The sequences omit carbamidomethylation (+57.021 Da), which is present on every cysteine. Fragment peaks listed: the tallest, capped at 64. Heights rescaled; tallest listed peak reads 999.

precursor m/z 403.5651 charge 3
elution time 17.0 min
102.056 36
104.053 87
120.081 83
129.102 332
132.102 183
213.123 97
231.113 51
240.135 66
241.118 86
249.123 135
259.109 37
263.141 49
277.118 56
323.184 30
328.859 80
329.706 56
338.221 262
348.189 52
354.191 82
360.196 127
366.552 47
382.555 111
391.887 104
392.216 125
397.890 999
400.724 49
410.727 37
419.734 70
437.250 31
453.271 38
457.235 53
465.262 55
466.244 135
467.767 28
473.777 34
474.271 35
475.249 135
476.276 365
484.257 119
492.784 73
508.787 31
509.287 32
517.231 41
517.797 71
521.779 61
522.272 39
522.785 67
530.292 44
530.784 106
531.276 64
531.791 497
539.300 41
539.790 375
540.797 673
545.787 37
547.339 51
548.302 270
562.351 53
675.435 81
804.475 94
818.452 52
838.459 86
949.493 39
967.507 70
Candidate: KEFEKRKML (prob. 99%)
Modifications: none; Elemental formula: C54H93N15O14S; Calculated monoisotopic mass: 1207.6747 Da; Precursor error: -1.0 ppm; Share of listed intensity explained: 57%; Bond coverage: 8 of 8; From protein: Succinate--CoA ligase [ADP/GDP-forming] subunit alpha, mitochondrial (SUCLG1, P53597); Organism: Homo sapiens; Observed mass: 1207.673 Da
Ion assignments:
* 397.89 = prec-NH3^3
* 540.80 = y_8^2
* 531.79 = y_8-H2O^2
* 476.28 = y_7^2
* 338.22 = y_5^2
* 132.10 = y_1
* 249.12 = internal-EF-CO
* 530.78 = b_8-NH3^2
* 804.48 = y_6
* 104.05 = immonium M
* 241.12 = b_2-NH3
* 120.08 = immonium F
* 675.44 = y_5
* 240.14 = b_2-H2O
* 277.12 = internal-EF
* 329.71 = y_5-NH3^2
* 465.26 = b_7-NH3^2
* 818.45 = b_6
* 547.34 = y_4
* 263.14 = y_2
* 400.72 = b_6-H2O^2
* 530.29 = b_8-H2O^2
* 539.30 = b_8^2
* 517.23 = b_4-NH3
* 259.11 = internal-EF-H2O
* 102.06 = immonium E
* 473.78 = b_7^2
* 467.77 = y_7-NH3^2

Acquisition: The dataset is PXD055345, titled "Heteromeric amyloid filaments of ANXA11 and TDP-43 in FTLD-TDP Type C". Material from Homo sapiens was analysed. Experimental condition: material: prefrontal cortex, sarkosyl-insoluble filament extract; clinical group: FTLD-TDP type C; extract: sarkosyl-insoluble, chymotrypsin digest; fraction: 4. Proteins were cut into peptides with chymotrypsin. Fragmentation was carried out by HCD, with Q Exactive Plus as the instrument.